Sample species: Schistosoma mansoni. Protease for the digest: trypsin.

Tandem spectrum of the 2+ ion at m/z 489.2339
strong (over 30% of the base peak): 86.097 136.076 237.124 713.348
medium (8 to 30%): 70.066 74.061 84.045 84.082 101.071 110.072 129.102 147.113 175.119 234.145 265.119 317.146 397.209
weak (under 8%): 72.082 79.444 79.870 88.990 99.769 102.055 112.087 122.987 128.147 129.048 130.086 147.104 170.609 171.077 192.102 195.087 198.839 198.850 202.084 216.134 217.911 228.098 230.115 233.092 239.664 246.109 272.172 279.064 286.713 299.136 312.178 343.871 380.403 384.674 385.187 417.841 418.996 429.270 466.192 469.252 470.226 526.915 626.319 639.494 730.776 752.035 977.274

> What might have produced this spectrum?
TYSSAAYSK
Estimated probability: 99%

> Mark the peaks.
a2 = 237.124; y7 = 713.348; imm. Y = 136.076; y1-H2O = 129.102; imm. K-NH3 = 84.082; a1 = 74.061; y1 = 147.113; y2 = 234.145; y3 = 397.209; b2 = 265.119; internal SSAA = 317.146; internal SSA = 246.109; y1-NH3 = 130.086; y6 = 626.319; internal SSA-H2O = 228.098; y2-H2O = 216.134; internal SAA = 230.115

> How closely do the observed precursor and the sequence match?
The calculated m/z is 489.2324, so the error is +3.1 ppm.

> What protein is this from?
26S proteasome regulatory subunit 7 (G4V969), residues 35 to 43.

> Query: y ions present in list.
y1, y2, y3, y6 and y7.